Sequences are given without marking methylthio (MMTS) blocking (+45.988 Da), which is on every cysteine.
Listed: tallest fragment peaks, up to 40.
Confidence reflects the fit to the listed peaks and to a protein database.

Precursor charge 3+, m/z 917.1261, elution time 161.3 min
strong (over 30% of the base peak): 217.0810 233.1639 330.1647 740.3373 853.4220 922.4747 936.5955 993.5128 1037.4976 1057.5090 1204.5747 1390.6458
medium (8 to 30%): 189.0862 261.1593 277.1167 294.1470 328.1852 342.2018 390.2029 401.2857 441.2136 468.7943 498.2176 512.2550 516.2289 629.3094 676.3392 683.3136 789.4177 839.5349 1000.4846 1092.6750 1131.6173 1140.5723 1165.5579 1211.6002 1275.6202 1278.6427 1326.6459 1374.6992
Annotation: 233.1639 [a2]; 261.1593 [b2]; 330.1647 [internal DTI]; 342.2018 [internal DII]; 390.2029 [b3]; 401.2857 [y3]; 922.4747 [y7]; 1037.4976 [y8]; 1165.5579 [y9]; 1278.6427 [y10]; 1374.6992 [y11-NH3]
Possible sequences:
#1 IFEFPLGSHNDTIIQDGYWDIIR, probability 90%
Theoretical neutral mass: 2748.3548 Da; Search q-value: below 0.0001; Species: Saccharomyces cerevisiae

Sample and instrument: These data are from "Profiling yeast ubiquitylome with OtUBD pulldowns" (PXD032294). Sample from Saccharomyces cerevisiae. Sample details: material: whole cell lysate, affinity pulldown eluate; medium: YPD; time: mid-exponential phase. The sample was digested using trypsin. The data come from Q Exactive.